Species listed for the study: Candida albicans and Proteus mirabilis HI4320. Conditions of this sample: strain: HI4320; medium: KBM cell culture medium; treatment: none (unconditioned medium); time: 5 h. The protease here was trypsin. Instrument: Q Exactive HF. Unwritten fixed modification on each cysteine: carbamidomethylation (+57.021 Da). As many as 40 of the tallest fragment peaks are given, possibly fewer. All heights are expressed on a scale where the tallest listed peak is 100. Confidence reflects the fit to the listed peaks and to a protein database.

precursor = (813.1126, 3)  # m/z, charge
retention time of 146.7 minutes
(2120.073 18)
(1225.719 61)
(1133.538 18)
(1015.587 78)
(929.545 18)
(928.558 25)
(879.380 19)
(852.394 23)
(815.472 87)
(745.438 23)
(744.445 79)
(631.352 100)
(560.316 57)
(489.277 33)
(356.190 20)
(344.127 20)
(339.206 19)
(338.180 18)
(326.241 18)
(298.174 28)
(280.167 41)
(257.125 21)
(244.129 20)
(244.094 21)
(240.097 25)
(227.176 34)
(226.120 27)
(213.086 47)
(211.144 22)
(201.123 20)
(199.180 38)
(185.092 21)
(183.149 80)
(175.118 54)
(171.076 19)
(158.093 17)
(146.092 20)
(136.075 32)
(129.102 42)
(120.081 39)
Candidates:
- QQVKPALGCTEPISLALAAATAAR: probable
Modified residues: only the fixed ones | Calculated mass: 2436.3159 Da | Matched intensity: 60% | Bond coverage: 10 of 23 | Protein: UPF0597 protein PMI0145 (PMI0145, B4EU83) | Residues: 18-41 | Measured neutral mass: 2436.316 Da | Order not shown by the fragments: K4-E11, P12-I13, A16-L17, A20-A23
Peak annotations:
158.093 y1-NH3
175.118 y1
183.149 internal PI-CO
201.123 internal IS
211.144 internal PI
226.120 internal AAT-H2O
240.097 b2-NH3
244.129 internal AAT
257.125 b2
280.167 internal PIS-H2O
298.174 internal PIS
338.180 b3-H2O
356.190 b3
489.277 y5
560.316 y6
631.352 y7
815.472 y9
928.558 y10
1015.587 y11
1225.719 y13